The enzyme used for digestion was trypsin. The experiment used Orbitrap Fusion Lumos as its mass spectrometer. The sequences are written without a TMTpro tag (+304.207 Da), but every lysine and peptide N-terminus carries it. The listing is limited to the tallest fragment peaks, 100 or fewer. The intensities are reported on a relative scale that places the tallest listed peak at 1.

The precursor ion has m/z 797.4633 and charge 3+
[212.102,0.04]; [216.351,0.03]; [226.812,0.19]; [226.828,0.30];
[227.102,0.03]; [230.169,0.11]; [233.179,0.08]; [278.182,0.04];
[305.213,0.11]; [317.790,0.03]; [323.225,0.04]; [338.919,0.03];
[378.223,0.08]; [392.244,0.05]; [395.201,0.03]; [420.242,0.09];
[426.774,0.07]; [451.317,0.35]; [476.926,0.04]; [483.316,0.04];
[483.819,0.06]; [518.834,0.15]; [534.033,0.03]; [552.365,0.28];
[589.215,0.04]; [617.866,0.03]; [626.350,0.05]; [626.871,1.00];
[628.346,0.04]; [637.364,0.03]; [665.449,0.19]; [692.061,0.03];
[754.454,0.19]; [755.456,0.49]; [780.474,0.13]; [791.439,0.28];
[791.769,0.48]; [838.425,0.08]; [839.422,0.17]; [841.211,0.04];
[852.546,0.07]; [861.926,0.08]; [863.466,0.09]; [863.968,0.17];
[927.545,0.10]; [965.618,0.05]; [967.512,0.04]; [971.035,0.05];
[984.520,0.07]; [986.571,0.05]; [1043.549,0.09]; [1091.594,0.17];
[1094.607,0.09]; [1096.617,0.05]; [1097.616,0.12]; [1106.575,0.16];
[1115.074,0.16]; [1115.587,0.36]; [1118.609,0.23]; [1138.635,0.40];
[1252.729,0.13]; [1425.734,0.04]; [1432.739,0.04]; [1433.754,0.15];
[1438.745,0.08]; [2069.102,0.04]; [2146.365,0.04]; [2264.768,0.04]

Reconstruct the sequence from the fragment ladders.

The precursor, m/z 797.4633 with charge state 3+, has neutral mass 2389.368 Da.

y series, read from the C-terminus, beginning at water plus a proton (19.018):
y1 451.317: +432.299 = K(+304.21)
y2 552.365: +101.048 = T
y3 665.449: +113.084 = L/I
y4 780.474: +115.025 = D
y5 927.545: +147.071 = F
y7 1138.635: +211.090 = maybe N + P; order not shown
y? 1425.734: +287.099 = a stretch of undetermined residues
Gap between the last y ion and the whole peptide (MH+): 964.64 = a stretch of undetermined residues

b fragments, read from the N-terminus, starting with one proton (1.007):
b1 420.242: +419.235 = D with the terminal +304.21
b2 852.546: +432.304 = K(+304.21)
b3 965.618: +113.072 = L/I
b? 1252.729: +287.111 = maybe T + W; order not shown

What the steps support is DKL<gap 287.111><gap 211.090>FDLTK; they leave the rest open. I and L are not distinguished.

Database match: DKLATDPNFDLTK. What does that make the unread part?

Gap 287.111 -> ATD (287.112)
Gap 211.090 -> PN (211.096)
Peptide mass: 2389.367 Da (calculated).

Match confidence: 99%
Annotation:
mz,ion
305.21,whole tag
392.24,a1
420.24,b1
426.77,b2++
451.32,y1
483.32,b3++
518.83,b4++
552.37,y2
617.87,b6-H2O++
626.87,b6++
665.45,y3
780.47,y4
852.55,b2
863.47,b10++
863.97,b10++ isotope
927.55,y5
965.62,b3
1138.64,y7
1252.73,b6
1425.73,y10